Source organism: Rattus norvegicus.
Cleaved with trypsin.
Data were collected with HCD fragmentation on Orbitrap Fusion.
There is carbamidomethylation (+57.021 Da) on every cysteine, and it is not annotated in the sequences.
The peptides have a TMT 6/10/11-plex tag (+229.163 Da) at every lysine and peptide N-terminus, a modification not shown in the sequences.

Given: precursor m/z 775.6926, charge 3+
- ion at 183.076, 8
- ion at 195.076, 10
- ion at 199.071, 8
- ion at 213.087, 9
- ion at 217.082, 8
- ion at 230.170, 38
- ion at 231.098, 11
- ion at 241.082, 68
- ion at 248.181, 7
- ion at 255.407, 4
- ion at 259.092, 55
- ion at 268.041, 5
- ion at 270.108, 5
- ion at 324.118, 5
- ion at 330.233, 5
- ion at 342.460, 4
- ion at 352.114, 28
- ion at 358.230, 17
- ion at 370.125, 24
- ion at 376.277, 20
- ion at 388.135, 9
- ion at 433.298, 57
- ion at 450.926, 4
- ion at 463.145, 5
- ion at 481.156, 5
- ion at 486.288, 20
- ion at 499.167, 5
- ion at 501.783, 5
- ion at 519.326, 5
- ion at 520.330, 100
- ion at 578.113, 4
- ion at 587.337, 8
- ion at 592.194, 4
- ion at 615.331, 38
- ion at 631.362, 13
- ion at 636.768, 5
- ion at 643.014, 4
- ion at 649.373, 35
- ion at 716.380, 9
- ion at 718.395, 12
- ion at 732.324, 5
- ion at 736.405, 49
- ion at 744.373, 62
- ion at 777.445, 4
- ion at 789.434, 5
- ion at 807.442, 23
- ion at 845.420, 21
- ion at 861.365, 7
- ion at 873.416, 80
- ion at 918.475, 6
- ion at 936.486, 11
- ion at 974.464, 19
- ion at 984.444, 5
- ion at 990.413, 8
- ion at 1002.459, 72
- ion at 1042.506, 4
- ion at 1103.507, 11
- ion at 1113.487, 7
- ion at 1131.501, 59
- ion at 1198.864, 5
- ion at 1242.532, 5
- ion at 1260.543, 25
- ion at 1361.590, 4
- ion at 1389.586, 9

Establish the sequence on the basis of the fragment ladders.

Precursor neutral mass is 2324.056 Da (m/z 775.6926, charge state 3+).

y series (read from the C-terminus; start 19.018, water plus a proton):
y1 376.277: +357.259 = K(+229.16)
y2 433.298: +57.021 = G
y3 520.330: +87.032 = S
y4 649.373: +129.043 = E
y5 736.405: +87.032 = S
y6 807.442: +71.037 = A
y7 936.486: +129.044 = E
How far from the last y ion to MH+? 1388.58 = residues not identified by this step

b ions: N-terminus first, starting mass one proton (1.007):
b1 358.230: +357.223 = Q with the terminal +229.16
b2 486.288: +128.058 = Q
b3 615.331: +129.043 = E
b4 744.373: +129.042 = E
b5 873.416: +129.043 = E
b6 1002.459: +129.043 = E
b7 1131.501: +129.042 = E
b8 1260.543: +129.042 = E
b9 1389.586: +129.043 = E

Record: peptide QQEEEEEEEEASESGK, matched; mass 2324.055 Da, calculated.

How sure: 99%
Ion assignments:
y1	376.277
y2	433.298
y3	520.330
y4	649.373
y5	736.405
y6	807.442
y7	936.486
b1	358.230
b2	486.288
b3	615.331
b4	744.373
b5	873.416
b6	1002.459
b7	1131.501
b8	1260.543
b9	1389.586
y4-H2O	631.362
y5-H2O	718.395
y6-H2O	789.434
y7-H2O	918.475
b6-H2O	984.444
b7-H2O	1113.487
b8-H2O	1242.532
a1	330.233
a3	587.337
a4	716.380
a5	845.420
a6	974.464
a7	1103.507
a9	1361.590
internal-SE-H2O	199.071
internal-SE	217.082
internal-EE-CO	231.098
internal-EE-H2O	241.082
internal-EE	259.092
internal-EEE-H2O	370.125
internal-EEE	388.135
tag ion	230.170